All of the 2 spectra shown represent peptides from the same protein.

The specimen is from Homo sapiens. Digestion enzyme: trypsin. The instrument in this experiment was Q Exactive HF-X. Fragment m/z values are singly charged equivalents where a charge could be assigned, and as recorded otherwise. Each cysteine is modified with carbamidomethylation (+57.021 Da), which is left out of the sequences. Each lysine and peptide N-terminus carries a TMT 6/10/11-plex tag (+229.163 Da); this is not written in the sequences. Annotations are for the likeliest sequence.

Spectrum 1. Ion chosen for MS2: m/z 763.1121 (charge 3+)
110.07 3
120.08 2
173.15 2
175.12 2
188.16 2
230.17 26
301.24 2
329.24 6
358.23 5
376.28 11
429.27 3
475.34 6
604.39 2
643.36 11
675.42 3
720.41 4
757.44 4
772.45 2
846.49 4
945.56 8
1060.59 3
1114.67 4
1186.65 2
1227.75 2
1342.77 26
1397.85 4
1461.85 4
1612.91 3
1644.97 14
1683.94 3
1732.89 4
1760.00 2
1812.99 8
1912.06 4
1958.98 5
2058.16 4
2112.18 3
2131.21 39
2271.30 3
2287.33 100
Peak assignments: whole tag = 230.17 | b2 = 358.23 | y1 = 376.28 | b3 = 429.27 | y2 = 475.34 | y3 = 604.39 | b5 = 643.36 | y4 = 675.42 | prec-17(3+) = 757.44 | y6 = 846.49 | y7 = 945.56 | y8 = 1060.59 | b8 = 1114.67 | b9 = 1227.75 | b10 = 1342.77 | b13 = 1612.91 | y12 = 1644.97 | b14 = 1683.94 | y13 = 1760.00 | b15 = 1812.99 | b16 = 1912.06 | prec = 2287.33
Candidate peptides:
#1 GAAVDGGKLDVGNAEVK [very high, 99%]

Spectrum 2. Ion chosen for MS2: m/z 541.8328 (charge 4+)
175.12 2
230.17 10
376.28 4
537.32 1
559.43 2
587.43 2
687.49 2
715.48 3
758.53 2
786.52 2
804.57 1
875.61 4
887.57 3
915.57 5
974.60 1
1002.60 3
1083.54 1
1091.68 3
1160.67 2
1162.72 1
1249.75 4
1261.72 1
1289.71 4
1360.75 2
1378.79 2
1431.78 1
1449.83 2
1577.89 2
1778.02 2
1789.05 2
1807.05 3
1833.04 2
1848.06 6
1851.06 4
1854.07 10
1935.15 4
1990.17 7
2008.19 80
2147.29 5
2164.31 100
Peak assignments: whole tag = 230.17 | y1 = 376.28 | b6(2+) = 537.32 | a1 = 559.43 | b1 = 587.43 | a2 = 687.49 | b2 = 715.48 | a3 = 758.53 | b3 = 786.52 | y3 = 804.57 | y4 = 875.61 | a4 = 887.57 | b4 = 915.57 | a5 = 974.60 | b5 = 1002.60 | y6 = 1091.68 | b7 = 1160.67 | y7 = 1162.72 | y8 = 1249.75 | a8 = 1261.72 | b8 = 1289.71 | b9 = 1360.75 | y9 = 1378.79 | b10 = 1431.78 | y10 = 1449.83 | y11 = 1577.89 | b11 = 1789.05 | prec = 2164.31
Candidate peptides:
#1 KQAESASEAAKK [very high, 99%]

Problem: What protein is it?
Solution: B-cell receptor-associated protein 31 (BCAP31, P51572).

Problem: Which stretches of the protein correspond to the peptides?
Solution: KQAESASEAAKK (138-149), GAAVDGGKLDVGNAEVK (160-176).

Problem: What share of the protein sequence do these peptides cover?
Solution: 12% of the sequence (29 out of 246 residues).